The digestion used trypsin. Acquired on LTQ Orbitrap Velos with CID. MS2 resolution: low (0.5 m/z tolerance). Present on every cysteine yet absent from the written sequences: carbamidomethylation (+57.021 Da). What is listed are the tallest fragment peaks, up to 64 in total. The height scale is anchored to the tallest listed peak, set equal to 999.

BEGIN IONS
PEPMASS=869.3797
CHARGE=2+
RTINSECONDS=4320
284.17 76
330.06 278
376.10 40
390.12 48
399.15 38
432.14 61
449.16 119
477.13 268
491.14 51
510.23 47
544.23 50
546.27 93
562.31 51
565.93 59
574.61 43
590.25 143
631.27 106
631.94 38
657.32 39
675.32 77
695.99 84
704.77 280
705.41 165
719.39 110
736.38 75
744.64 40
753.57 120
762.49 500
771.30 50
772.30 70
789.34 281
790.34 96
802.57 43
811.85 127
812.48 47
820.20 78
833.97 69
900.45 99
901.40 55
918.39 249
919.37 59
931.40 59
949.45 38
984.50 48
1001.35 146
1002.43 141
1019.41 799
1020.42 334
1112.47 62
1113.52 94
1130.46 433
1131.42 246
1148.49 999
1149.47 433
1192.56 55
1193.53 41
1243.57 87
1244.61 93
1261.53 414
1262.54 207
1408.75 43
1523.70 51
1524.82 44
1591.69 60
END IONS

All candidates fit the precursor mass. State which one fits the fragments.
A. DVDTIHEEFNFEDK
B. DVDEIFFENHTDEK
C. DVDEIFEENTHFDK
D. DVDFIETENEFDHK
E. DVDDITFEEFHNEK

D fits best. The matched b and y ions number 8 for A, 10 for B, 12 for C, 25 for D and 8 for E.

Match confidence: confident
Annotation:
284.17  y2
330.06  b3
399.15  y3
449.16  a4
477.13  b4
510.23  y8++
546.27  y4
562.31  a5
590.25  b5
631.27  y10++
657.32  y5-H2O
675.32  y5
695.99  y11-H2O++
704.77  y11++
719.39  b6
762.49  y12++
771.30  y6-H2O
772.30  y6-NH3
789.34  y6
790.34  y6 M+1
811.85  y13++
820.20  b7
900.45  y7-H2O
918.39  y7
919.37  y7 M+1
931.40  b8-H2O
949.45  b8
1001.35  y8-H2O
1019.41  y8
1020.42  y8 M+1
1130.46  y9-H2O
1148.49  y9
1149.47  y9 M+1
1192.56  b10
1193.53  b10 M+1
1243.57  y10-H2O
1261.53  y10
1262.54  y10 M+1
1408.75  y11
1523.70  y12
1524.82  y12 M+1
1591.69  b13